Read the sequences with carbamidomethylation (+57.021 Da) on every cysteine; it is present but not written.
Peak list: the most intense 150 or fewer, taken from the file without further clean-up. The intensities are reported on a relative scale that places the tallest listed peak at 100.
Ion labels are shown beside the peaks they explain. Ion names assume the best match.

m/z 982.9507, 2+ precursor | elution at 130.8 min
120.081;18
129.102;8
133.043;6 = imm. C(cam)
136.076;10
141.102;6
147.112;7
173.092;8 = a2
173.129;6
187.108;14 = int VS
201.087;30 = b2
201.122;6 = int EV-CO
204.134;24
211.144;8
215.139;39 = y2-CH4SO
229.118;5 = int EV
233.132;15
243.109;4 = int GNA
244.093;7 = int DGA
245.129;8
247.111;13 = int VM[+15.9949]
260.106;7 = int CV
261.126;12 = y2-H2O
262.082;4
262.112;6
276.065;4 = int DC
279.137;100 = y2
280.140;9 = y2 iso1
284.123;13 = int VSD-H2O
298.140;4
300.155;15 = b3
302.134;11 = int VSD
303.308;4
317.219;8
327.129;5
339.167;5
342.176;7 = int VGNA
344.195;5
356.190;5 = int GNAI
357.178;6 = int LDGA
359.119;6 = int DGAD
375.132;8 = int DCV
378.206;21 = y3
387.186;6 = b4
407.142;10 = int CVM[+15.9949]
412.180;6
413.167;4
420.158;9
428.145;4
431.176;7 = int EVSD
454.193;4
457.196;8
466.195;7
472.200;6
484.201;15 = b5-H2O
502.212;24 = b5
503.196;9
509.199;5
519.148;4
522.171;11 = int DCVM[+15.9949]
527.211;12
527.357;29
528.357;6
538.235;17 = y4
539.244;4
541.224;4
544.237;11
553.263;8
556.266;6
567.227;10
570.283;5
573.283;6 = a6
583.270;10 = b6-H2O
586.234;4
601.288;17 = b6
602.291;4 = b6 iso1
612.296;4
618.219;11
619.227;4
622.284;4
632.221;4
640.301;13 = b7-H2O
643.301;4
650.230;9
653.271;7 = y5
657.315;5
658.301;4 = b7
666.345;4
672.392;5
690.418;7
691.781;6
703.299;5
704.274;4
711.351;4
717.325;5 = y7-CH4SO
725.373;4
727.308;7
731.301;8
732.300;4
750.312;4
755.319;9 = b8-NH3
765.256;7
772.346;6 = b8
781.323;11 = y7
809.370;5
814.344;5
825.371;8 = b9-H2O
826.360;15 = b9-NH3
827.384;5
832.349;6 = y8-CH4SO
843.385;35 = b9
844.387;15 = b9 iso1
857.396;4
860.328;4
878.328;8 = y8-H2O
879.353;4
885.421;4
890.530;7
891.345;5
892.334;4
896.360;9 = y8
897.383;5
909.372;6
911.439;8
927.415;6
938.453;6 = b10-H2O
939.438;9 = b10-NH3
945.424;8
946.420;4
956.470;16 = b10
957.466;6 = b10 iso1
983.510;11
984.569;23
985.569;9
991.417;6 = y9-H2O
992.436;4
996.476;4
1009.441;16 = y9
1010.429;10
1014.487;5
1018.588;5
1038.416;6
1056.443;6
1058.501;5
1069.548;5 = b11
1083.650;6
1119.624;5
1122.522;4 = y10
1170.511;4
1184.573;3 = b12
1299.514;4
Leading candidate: AEVSDVGNAILDGADCVM[+15.9949]L - 0.99
Mods: oxidation on M18
Chemical formula: C80H133N21O32S2
Calculated mass: 1963.8867 Da
Share of listed intensity explained: 53%
Bonds covered: 15 of 18
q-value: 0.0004
Source protein: Pyruvate kinase (CDC19, P46614)
Residues: 317-335
Protein's organism: Candida albicans
Precursor neutral mass: 1963.887 Da
Termini: one end was not made by the enzyme
Order not shown by the fragments: A1-E2, G13-A14, M18-L19

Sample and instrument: Digestion protease: trypsin. The data were collected using HCD fragmentation.